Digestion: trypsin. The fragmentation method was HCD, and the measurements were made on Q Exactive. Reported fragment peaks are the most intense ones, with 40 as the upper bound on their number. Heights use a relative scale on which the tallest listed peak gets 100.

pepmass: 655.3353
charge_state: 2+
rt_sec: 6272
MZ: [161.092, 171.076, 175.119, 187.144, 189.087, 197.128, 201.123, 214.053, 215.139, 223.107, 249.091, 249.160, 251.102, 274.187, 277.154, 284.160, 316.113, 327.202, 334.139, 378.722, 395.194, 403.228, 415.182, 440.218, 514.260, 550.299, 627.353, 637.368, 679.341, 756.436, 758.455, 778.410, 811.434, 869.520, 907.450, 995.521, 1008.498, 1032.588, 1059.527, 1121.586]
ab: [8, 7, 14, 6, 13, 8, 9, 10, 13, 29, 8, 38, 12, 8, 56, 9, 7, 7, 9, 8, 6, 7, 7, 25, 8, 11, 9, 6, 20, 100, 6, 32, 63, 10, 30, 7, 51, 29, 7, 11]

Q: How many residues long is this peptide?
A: Residues: 11.

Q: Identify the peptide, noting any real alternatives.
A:
1) STLTEVEFEVR (prob. 99%)

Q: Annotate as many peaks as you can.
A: 161.092: a2, 171.076: b2-H2O, 175.119: y1, 189.087: b2, 274.187: y2, 284.160: b3-H2O, 403.228: y3, 550.299: y4, 679.341: y5, 778.410: y6, 1008.498: y8, 1121.586: y9
Probably mixed in: IYYIPATQIAR (2+), giving 277.154: b2, 440.218: b3, 756.436: y7, 869.520: y8, 1032.588: y9